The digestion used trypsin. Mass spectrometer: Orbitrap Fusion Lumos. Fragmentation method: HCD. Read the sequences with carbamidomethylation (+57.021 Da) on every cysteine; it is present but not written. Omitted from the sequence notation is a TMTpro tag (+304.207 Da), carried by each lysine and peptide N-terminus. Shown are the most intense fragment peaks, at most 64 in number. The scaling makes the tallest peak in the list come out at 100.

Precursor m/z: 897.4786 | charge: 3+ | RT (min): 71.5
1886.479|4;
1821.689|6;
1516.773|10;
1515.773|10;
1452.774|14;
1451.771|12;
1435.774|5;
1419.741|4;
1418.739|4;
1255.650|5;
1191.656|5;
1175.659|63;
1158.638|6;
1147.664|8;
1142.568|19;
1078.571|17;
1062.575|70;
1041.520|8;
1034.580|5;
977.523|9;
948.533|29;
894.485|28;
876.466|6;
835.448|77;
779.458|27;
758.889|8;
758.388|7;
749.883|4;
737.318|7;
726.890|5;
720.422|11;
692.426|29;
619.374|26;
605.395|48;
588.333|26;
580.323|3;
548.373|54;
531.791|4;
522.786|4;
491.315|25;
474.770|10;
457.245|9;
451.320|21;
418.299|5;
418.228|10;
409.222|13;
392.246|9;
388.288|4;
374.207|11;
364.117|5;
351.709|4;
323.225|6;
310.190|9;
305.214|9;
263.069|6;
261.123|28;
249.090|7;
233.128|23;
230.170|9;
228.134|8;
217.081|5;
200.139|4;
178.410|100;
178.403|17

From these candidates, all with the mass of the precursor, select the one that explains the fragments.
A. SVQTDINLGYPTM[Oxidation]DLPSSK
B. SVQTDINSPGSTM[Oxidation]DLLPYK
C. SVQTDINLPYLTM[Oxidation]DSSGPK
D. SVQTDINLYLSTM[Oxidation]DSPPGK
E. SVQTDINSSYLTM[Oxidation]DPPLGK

SVQTDINLPYLTM[Oxidation]DSSGPK, labeled C.

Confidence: 0.99
Ion assignments:
y1: 451.320
y2: 548.373
y3: 605.395
y4: 692.426
y5: 779.458
y6: 894.485
y7: 1041.520
y8: 1142.568
y9: 1255.650
y11: 1515.773
y11^2+: 758.388
b1: 392.246
b2: 491.315
b3: 619.374
b4: 720.422
b5: 835.448
b6: 948.533
b7: 1062.575
b8: 1175.659
b10: 1435.774
y7-64: 977.523
y8-64: 1078.571
y9-64: 1191.656
y11-64: 1451.771
b8-17: 1158.638
a7: 1034.580
a8: 1147.664
internal VQ-28: 200.139
internal TD: 217.081
internal VQ: 228.134
internal PY-28: 233.128
internal TM[Oxidation]: 249.090
internal PY: 261.123
internal M[Oxidation]D: 263.069
internal TM[Oxidation]D: 364.117
internal LPY: 374.207
internal PYLTM[Oxidation]D: 737.318
whole tag: 305.214
y11^2+ iso1: 758.889
y11-64 iso1: 1452.774
y11 iso1: 1516.773